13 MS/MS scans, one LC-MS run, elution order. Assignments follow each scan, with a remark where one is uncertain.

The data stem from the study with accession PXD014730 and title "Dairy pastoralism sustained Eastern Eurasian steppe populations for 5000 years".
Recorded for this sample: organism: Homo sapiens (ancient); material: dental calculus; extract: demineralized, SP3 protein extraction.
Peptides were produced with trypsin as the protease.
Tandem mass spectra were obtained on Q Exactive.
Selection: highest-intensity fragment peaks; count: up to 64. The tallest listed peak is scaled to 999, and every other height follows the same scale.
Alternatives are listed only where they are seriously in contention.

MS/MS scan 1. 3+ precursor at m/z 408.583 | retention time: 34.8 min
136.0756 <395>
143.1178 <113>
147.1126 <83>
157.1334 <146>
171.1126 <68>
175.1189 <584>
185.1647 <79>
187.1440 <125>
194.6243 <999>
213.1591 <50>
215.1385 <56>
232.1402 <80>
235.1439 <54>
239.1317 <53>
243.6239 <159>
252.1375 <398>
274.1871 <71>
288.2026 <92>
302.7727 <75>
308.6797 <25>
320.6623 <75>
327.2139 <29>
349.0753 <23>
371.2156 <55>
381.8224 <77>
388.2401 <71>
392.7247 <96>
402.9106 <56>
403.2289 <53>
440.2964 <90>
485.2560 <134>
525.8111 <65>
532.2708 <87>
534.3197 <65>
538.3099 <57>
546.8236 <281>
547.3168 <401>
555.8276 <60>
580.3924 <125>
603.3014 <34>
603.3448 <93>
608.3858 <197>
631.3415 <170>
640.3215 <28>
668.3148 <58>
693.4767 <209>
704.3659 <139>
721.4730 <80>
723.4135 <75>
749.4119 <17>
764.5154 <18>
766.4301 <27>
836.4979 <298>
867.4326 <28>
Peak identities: y_1+ +R 175.1189; y_3+ +GR 388.2401; y_3++ 194.6243; y_4++ +D 252.1375; y_5++ +I 308.6797; y_7++ +PA 392.7247; y_10++ +GIR 555.8276; b_2+ +IG 171.1126; b_4+ +IR 440.2964; b_6+ +PA 608.3858; b_7+ +I 721.4730; b_8+ +D 836.4979; y_3-NH3+ 371.2156; y_4-H2O+ 485.2560; y_4-NH3++ 243.6239; y_7-H2O+ 766.4301; y_10-H2O++ 546.8236; y_10-NH3++ 547.3168; a_2+ 143.1178; a_6+ 580.3924; a_7+ 693.4767; parent-NH3+++ 402.9106; internal GIR 327.2139
Suggested sequence: IGIRPAIDGRR - fairly confident
Monoisotopic mass: 1222.7258 Da

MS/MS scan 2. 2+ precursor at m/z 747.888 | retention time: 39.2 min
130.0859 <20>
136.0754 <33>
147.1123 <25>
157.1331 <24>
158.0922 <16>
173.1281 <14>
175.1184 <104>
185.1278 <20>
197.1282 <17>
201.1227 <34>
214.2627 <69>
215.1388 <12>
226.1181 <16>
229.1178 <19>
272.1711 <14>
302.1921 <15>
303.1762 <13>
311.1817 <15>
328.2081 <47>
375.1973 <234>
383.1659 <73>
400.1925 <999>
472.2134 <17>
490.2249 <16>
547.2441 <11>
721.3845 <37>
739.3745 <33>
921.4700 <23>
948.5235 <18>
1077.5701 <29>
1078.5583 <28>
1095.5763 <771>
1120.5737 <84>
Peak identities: y_1+ +R 175.1184; y_3+ +AE 375.1973; y_4+ +D 490.2249; y_5+ +G 547.2441; y_10+ 1095.5763; b_4+ 400.1925; b_9+ 948.5235; b_11+ +GD 1120.5737; y_1-NH3+ 158.0922; y_4-H2O+ 472.2134; y_10-H2O+ 1077.5701; y_10-NH3+ 1078.5583; b_4-NH3+ 383.1659; parent-NH3++ 739.3745; internal PQ 226.1181
Suggested sequence: RAGDPPQLIGDAER - fairly confident
Monoisotopic mass: 1493.7587 Da

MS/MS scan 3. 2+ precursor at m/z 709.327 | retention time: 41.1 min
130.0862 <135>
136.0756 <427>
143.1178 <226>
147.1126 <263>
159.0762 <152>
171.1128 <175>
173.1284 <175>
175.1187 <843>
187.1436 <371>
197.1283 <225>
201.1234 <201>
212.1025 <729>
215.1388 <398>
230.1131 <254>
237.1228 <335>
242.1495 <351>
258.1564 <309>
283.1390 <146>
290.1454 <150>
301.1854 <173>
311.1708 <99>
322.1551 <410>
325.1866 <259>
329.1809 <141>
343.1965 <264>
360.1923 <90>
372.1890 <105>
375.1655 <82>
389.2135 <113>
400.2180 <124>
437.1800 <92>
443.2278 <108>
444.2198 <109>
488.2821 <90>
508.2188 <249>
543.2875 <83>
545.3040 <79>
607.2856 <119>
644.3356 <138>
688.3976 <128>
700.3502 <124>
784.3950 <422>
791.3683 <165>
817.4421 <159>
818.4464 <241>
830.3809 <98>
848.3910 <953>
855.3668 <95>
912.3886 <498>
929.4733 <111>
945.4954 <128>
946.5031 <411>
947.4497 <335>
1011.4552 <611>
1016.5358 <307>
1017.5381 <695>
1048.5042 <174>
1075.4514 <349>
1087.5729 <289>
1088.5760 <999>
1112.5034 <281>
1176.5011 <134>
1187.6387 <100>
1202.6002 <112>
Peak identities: y_1+ +R 175.1187; y_2+ +M[+15.9949] 322.1551; y_3+ +D 437.1800; y_4+ +A 508.2188; y_5+ +V 607.2856; y_7+ +M[+15.9949]T 855.3668; y_8+ +G 912.3886; y_9+ +Y 1075.4514; y_10+ +T 1176.5011; b_3+ +GAL 242.1495; b_4+ +T 343.1965; y_2-CH4SO+ 258.1564; y_4-CH4SO+ 444.2198; y_5-CH4SO+ 543.2875; y_6-CH4SO+ 644.3356; y_7-CH4SO+ 791.3683; y_8-CH4SO+ 848.3910; y_9-CH4SO+ 1011.4552; y_10-CH4SO+ 1112.5034; b_4-H2O+ 325.1866; imm. Y 136.0756
Suggested sequence: GALTYGM[+15.9949]TVADM[+15.9949]R - confident
Monoisotopic mass: 1416.6377 Da

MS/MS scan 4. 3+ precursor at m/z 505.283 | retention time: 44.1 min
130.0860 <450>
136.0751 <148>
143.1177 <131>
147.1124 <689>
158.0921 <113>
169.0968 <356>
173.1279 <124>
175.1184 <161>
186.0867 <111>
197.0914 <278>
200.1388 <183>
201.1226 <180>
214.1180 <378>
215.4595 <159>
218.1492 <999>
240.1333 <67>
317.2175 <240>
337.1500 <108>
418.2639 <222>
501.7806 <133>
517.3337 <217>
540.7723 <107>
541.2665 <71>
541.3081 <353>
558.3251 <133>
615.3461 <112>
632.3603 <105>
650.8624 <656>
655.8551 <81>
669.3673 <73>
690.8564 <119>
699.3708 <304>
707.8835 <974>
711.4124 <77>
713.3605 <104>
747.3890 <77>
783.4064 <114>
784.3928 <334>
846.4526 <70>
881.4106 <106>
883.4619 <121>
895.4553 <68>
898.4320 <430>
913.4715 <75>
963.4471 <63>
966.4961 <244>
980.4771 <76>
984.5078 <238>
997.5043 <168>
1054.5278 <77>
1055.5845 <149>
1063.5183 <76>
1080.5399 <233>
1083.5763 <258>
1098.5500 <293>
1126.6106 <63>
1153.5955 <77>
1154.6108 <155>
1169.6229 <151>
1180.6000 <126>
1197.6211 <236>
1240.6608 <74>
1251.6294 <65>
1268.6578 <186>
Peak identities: y_1+ +K 147.1124; b_7+ 713.3605; b_8+ +A 784.3928; b_9+ +N 898.4320; b_10+ +V 997.5043; b_11+ +T 1098.5500; y_1-NH3+ 130.0860; y_3-NH3++ 200.1388; b_9-NH3+ 881.4106; b_10-NH3+ 980.4771; b_11-H2O+ 1080.5399; b_11-H2O++ 540.7723; b_11-NH3++ 541.2665
Suggested sequence: [-17.0265]-QGISRTSANVTIRK - doubtful

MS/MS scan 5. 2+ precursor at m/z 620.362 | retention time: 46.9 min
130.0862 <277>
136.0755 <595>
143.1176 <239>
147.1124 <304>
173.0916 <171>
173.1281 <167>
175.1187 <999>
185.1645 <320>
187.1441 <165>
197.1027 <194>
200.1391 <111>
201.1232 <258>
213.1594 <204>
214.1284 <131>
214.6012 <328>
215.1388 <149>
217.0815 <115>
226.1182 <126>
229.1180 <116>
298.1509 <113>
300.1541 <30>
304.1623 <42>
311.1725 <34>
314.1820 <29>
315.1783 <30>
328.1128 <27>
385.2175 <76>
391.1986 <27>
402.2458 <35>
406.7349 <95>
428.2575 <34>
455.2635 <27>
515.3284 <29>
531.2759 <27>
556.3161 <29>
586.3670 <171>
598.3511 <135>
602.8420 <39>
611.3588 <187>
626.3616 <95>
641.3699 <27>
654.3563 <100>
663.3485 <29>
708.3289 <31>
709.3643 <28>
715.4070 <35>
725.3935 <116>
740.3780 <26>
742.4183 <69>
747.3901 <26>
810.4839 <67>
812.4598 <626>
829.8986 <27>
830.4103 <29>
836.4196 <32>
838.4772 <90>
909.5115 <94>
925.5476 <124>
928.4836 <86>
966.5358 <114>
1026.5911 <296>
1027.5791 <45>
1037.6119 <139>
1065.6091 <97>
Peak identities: none made
Suggested sequence: none found

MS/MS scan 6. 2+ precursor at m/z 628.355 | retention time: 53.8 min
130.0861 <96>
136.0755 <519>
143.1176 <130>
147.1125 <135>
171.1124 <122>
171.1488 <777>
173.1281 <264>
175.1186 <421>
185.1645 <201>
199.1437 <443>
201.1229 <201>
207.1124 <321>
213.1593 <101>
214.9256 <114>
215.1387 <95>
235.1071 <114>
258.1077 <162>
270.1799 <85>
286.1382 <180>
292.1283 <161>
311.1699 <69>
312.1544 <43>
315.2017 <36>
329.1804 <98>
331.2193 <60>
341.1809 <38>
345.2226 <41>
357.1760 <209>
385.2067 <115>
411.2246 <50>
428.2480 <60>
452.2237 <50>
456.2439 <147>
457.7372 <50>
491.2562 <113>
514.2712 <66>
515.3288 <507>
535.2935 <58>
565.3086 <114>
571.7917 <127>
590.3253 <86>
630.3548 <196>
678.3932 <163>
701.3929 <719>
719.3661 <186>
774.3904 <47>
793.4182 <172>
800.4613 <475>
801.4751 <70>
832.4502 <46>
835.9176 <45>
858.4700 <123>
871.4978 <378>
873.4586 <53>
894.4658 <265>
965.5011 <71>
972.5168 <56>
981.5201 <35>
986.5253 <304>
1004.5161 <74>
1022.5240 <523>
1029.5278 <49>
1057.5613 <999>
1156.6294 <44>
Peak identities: y_1+ +R 175.1186; y_8+ 800.4613; y_9+ +A 871.4978; y_10+ +D 986.5253; y_11+ +A 1057.5613; y_12+ +V 1156.6294; b_2+ +VV 199.1437; b_3+ +A 270.1799; b_4+ +D 385.2067; b_5+ +A 456.2439; a_2+ 171.1488; a_5+ 428.2480; internal ADA 258.1077; internal VAD 286.1382; internal VADA 357.1760
Suggested sequence: VVADAAAEGLLAR - fairly confident
Monoisotopic mass: 1254.6932 Da

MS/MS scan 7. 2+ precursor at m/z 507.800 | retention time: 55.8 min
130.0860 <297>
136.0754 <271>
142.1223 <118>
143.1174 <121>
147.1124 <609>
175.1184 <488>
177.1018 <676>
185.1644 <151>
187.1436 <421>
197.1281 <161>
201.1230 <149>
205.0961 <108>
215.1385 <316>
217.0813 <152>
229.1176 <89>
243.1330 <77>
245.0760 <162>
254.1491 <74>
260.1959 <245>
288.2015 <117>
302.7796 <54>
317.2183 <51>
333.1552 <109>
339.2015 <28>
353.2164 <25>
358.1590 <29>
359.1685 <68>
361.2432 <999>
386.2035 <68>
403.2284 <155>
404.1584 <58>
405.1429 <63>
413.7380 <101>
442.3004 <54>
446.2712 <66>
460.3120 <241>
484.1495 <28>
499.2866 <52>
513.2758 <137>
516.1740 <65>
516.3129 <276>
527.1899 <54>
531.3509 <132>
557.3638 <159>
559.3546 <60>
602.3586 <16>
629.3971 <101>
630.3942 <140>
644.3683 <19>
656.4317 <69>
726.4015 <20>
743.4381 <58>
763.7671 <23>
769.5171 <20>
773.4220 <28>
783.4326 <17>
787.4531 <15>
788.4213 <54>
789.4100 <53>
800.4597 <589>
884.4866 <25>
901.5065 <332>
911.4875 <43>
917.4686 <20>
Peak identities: y_1+ +R 175.1184; y_3+ +LD 403.2284; y_4+ +L 516.3129; y_5+ +I 629.3971; y_6+ +N 743.4381; y_7+ +G 800.4597; y_8+ +T 901.5065; b_2+ +LT 215.1385; b_4+ +GN 386.2035; b_5+ +I 499.2866; y_7-NH3+ 783.4326; y_8-NH3+ 884.4866; b_2-H2O+ 197.1281; b_3-H2O+ 254.1491; a_2+ 187.1436
Suggested sequence: LTGNILLDR - confident
Monoisotopic mass: 1013.5869 Da

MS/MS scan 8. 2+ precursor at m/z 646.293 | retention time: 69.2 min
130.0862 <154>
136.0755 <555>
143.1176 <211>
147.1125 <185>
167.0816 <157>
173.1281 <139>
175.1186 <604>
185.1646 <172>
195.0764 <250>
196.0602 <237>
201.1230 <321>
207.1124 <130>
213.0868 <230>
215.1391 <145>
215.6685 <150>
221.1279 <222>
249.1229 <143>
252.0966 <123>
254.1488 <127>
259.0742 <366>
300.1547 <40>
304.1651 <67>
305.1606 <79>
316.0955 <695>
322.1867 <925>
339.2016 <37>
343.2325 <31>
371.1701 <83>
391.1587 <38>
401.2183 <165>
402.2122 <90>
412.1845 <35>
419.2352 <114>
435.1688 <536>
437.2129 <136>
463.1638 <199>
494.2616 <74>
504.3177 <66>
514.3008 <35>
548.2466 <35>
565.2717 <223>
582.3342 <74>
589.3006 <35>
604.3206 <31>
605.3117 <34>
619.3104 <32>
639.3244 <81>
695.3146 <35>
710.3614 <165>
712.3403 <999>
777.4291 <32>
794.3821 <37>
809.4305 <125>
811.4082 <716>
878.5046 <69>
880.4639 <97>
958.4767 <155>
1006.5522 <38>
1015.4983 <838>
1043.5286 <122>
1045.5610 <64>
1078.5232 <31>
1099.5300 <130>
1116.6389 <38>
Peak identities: y_1+ +R 175.1186; y_2+ +F 322.1867; y_3+ +D 437.2129; y_4+ +Q 565.2717; y_5+ +F 712.3403; y_6+ +V 811.4082; y_7+ +F 958.4767; y_8+ +G 1015.4983; y_2-NH3+ 305.1606; y_4-NH3+ 548.2466; y_5-NH3+ 695.3146; y_6-NH3+ 794.3821; b_2-CH4SO+ 213.0868; b_2-H2O+ 259.0742; b_3-H2O+ 316.0955; b_4-H2O+ 463.1638; internal GFV 304.1651; internal FQD 391.1587
Suggested sequence: EM[+15.9949]GFVFQDFR - confident
Monoisotopic mass: 1290.5703 Da

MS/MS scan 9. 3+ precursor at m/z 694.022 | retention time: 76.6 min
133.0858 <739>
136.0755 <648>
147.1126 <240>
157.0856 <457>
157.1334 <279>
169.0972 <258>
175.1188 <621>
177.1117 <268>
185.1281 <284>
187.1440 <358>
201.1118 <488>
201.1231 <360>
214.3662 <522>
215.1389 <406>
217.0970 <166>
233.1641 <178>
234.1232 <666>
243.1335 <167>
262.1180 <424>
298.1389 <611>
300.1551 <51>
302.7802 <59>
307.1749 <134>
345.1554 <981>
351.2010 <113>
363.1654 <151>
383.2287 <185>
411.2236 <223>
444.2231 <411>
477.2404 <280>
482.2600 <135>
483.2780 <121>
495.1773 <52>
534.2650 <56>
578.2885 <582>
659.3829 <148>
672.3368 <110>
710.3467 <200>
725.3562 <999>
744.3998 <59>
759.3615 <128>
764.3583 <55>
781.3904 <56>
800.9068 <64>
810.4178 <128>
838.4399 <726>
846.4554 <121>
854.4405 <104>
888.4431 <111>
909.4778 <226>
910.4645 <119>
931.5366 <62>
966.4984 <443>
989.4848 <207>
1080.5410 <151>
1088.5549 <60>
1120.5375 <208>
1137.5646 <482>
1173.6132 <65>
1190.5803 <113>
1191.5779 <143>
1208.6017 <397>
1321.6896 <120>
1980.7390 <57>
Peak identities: none made
Suggested sequence: no peptide assigned

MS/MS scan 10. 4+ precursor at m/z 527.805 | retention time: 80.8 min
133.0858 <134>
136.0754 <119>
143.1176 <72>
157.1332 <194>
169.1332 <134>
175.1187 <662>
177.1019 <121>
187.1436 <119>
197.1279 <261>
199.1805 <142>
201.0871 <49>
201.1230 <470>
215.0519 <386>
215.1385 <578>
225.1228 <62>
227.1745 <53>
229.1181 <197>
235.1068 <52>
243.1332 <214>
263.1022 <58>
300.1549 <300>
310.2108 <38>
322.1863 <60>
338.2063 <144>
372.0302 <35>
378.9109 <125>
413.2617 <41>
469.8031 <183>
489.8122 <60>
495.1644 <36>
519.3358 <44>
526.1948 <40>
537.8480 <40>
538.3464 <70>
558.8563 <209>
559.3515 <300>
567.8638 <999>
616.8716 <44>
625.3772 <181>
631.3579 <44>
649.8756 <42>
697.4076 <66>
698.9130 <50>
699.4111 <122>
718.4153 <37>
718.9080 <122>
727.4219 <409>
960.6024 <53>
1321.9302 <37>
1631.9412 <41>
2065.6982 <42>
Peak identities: y_1+ +R 175.1187; y_7++ 413.2617; y_8++ +L 469.8031; y_9++ +V 519.3358; y_10++ +P 567.8638; y_10+++ 378.9109; y_11++ +D 625.3772; y_12++ +F 698.9130; y_13++ +G 727.4219; b_2+ +EL 243.1332; y_10-NH3++ 559.3515; y_13-H2O++ 718.4153; y_13-NH3++ 718.9080; b_2-H2O+ 225.1228; b_3-H2O+ 338.2063; a_2+ 215.1385; internal PV-CO 169.1332; internal PV 197.1279; internal LL-CO 199.1805; internal DL-CO 201.1230; internal LL 227.1745; internal DL 229.1181; internal FD-CO 235.1068; internal FD 263.1022; internal LAD 300.1549; internal PVL 310.2108
Suggested sequence: ELLADLGFDPVLGARPLRR - confident
Monoisotopic mass: 2107.1902 Da

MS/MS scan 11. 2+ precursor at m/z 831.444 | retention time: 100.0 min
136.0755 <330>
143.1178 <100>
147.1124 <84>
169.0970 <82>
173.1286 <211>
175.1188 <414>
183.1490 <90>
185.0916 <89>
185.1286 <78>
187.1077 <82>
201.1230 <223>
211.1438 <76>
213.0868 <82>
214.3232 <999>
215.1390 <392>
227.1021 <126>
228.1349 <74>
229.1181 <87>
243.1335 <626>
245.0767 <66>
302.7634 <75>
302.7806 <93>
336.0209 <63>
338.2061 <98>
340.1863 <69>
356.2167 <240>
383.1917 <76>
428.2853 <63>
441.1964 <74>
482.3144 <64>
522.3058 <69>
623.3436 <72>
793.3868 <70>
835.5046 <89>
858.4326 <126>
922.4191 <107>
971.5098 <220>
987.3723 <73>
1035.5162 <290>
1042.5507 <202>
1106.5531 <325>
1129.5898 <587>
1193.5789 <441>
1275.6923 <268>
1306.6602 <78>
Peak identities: y_1+ +R 175.1188; y_7+ 793.3868; y_8+ +E 922.4191; y_9+ +L 1035.5162; y_10+ +A 1106.5531; y_11+ +S 1193.5789; y_12+ +L 1306.6602; b_2+ +EL 243.1335; b_3+ +L 356.2167; b_3-H2O+ 338.2061; a_2+ 215.1390
Suggested sequence: ELLLSALEEIMSGTR - confident
Monoisotopic mass: 1660.8706 Da

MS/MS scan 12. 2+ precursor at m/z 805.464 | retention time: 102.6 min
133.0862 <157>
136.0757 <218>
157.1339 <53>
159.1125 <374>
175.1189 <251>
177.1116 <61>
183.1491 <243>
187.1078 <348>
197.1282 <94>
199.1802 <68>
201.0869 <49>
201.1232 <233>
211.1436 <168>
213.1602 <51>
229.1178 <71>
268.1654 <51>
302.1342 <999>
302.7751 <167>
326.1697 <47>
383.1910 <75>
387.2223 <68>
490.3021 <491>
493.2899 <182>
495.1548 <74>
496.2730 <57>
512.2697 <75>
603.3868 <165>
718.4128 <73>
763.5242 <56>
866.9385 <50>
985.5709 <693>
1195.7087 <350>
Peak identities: y_4+ 490.3021; y_5+ +L 603.3868; y_6+ +D 718.4128; y_9+ +PGI 985.5709; y_9++ 493.2899; y_11+ +PI 1195.7087; b_2+ +SV 187.1078; b_3+ +D 302.1342; b_5+ +LP 512.2697; a_2+ 159.1125; internal LP-CO 183.1491; internal DL-CO 201.1232; internal LP 211.1436; internal DL 229.1178; internal IPG 268.1654; internal DLP 326.1697; internal PGID 383.1910; internal PGIDL 496.2730
Suggested sequence: SVDLPIPGIDLPFVK - confident
Monoisotopic mass: 1608.9127 Da

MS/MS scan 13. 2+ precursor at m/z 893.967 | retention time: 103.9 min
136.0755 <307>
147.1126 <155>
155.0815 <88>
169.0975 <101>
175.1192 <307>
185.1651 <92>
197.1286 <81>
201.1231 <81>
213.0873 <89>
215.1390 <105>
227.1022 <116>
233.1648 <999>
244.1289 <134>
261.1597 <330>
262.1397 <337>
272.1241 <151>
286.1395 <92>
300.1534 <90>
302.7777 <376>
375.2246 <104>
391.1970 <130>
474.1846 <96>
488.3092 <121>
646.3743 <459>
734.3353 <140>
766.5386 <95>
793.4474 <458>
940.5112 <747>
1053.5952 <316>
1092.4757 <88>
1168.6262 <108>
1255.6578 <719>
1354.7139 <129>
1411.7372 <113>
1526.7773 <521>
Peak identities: none made
Suggested sequence: unassigned